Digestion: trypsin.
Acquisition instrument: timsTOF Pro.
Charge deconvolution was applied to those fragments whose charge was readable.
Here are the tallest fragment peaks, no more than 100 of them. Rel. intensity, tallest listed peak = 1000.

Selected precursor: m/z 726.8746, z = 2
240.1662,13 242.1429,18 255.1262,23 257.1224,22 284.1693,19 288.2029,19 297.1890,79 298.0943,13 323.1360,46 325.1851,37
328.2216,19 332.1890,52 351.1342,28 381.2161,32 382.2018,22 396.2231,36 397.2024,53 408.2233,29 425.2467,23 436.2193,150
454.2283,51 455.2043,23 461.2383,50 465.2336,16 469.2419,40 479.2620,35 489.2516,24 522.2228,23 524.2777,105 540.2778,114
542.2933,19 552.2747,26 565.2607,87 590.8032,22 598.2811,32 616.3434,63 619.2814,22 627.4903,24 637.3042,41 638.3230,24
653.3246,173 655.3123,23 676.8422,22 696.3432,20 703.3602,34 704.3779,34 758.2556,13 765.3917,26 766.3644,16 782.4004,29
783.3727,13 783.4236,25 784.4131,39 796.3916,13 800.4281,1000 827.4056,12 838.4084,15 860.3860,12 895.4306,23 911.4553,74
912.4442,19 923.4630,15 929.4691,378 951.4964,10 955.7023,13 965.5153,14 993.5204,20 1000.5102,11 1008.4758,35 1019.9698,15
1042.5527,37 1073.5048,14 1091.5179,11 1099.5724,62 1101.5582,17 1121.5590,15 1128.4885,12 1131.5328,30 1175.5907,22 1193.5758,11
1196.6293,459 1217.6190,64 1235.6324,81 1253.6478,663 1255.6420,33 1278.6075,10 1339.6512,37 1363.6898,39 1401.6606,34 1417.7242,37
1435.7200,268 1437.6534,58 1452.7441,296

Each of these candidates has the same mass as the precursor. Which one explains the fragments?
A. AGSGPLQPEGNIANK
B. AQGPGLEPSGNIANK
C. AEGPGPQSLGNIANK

Answer: B, AQGPGLEPSGNIANK. Ion matches (b and y): 5 for A, 14 for B and 5 for C.

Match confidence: 99%
What each peak is:
800.4281: y8
1253.6478: y13
1196.6293: y12
929.4691: y9
1452.7441: precursor
653.3246: b7
540.2778: PSGNIA internal
524.2777: b6
1235.6324: y13-H2O
911.4553: y9-H2O
616.3434: y6
1099.5724: y11
332.1890: y3
469.2419: PSGNI internal
1363.6898: y14-H2O
1042.5527: y10
325.1851: GPGL internal
1008.4758: b11
257.1224: b3
912.4442: y9-NH3
542.2933: y5-NH3
465.2336: y9++
1121.5590: b12